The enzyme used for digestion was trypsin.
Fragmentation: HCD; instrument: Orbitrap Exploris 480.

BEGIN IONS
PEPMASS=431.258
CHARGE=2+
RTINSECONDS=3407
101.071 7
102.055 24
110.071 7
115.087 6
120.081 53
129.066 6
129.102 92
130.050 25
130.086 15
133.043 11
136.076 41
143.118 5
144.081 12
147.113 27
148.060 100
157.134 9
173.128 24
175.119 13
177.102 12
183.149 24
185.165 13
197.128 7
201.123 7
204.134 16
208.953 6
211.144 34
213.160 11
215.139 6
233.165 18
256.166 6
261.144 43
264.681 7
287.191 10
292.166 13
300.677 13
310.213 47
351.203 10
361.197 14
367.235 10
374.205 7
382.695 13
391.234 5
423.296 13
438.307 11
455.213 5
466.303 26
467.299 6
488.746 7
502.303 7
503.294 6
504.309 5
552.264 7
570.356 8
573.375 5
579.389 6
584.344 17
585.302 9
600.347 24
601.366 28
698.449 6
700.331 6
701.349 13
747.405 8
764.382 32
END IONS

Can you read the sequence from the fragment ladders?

Precursor m/z 431.258, charge 2+, neutral mass 860.501 Da.

The y series is read from the C-terminus and starts from water plus a proton (19.018):
y1 148.060: +129.042 = E
y2 261.144: +113.084 = L/I
y ion 570.356: +309.212 = a gap that this step does not resolve
y ion 698.449: +128.093 = K
From the last y ion up to MH+: 163.06 = Y

b series, reading in from the N-terminus, initial value a proton (1.007):
b2 292.166: +291.159 = a mass that would fit K + Y
b4 502.303: +210.137 = a mass that would fit L/I + P
b5 601.366: +99.063 = V
How far from the last b ion to MH+ minus water? 242.13 = a mass that would fit E + L/I, or K + N

From these steps alone: YK{210.137}VLE. L = Leu or Ile.

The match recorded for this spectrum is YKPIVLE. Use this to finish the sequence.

PI accounts for the 210.137 gap (calc. 210.137).
Its calculated mass is 860.501 Da, and the precursor gives 860.501.

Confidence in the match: high
Ion assignments: 102.055 immonium E, 130.050 y(1)-H2O, 136.076 immonium Y, 148.060 y(1), 261.144 y(2), 292.166 b(2), 310.213 PIV internal, 423.296 PIVL internal, 438.307 KPIV internal, 502.303 b(4), 570.356 y(5), 573.375 a(5), 584.344 b(5)-NH3, 601.366 b(5), 698.449 y(6)